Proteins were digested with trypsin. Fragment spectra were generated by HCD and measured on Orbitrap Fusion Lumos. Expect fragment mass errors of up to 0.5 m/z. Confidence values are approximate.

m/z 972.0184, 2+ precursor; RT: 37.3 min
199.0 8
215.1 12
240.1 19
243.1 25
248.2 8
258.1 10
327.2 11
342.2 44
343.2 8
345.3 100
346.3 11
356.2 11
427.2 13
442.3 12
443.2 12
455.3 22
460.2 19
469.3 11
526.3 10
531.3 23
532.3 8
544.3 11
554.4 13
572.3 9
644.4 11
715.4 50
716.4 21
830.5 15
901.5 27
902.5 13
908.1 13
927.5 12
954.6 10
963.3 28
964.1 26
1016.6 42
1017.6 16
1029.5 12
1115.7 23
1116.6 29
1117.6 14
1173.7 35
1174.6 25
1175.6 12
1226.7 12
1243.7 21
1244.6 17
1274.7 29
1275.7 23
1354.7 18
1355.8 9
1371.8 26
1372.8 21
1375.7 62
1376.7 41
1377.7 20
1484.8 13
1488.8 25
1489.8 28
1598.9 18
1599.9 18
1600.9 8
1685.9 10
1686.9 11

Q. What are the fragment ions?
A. 345.3: y3+; 715.4: y7+; 901.5: y9+; 1029.5: y10+; 1116.6: y11+; 1173.7: y12+; 1274.7: y13+; 1375.7: y14+; 1488.8: y15+; 243.1: b2+; 342.2: b3+; 455.3: b4+; 1598.9: b16+; 327.2: y3-H2O+; 469.3: y5-H2O+; 427.2: a4+; 215.1: a2+ or y2-NH3+; 963.3: p-H2O++; 716.4: y7+ 13C; 902.5: y9+ 13C; 1117.6: y11+ 13C; 1174.6: y12+ 13C; 1275.7: y13+ 13C; 1376.7: y14+ 13C; 1489.8: y15+ 13C; 1599.9: b16+ 13C

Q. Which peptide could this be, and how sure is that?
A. {"ELVIITTGSQGEPMAALGR": 0.99}

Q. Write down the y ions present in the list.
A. y3, y7, y9, y10, y11, y12, y13, y14 and y15.